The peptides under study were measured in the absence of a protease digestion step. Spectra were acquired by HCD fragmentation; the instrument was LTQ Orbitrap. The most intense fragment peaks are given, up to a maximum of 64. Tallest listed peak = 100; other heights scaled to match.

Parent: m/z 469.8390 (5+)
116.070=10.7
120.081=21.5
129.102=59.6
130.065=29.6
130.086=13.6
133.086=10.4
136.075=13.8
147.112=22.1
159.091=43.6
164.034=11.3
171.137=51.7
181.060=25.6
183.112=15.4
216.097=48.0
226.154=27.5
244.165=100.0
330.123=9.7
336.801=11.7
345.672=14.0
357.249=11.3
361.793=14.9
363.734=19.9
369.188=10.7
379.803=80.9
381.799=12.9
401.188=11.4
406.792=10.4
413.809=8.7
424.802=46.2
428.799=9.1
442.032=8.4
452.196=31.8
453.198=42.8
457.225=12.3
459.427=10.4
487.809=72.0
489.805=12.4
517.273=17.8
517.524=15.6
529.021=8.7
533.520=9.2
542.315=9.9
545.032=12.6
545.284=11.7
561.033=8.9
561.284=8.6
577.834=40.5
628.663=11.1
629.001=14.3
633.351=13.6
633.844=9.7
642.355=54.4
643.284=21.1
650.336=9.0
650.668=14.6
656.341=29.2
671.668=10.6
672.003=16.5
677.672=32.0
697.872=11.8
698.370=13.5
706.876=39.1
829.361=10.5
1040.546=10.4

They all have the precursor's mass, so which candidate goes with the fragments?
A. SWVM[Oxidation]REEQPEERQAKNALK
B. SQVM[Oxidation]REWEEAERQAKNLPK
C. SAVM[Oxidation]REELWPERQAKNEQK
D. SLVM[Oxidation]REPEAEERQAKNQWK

B, which is SQVM[Oxidation]REWEEAERQAKNLPK. In terms of matched b and y ions, the counts are 2 for A, 10 for B, 3 for C and 2 for D.

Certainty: very high
Interpreted peaks:
147.112  y1
244.165  y2
357.249  y3
542.315  y9^2+
577.834  y10^2+
642.355  y11^2+
706.876  y12^2+
628.663  y15^3+
677.672  y16^3+
216.097  b2
129.102  y1-H2O
130.086  y1-NH3
226.154  y2-H2O
633.351  y11-H2O^2+
633.844  y11-NH3^2+
697.872  y12-H2O^2+
698.370  y12-NH3^2+
159.091  imm(W)
629.001  y15^3+ isotope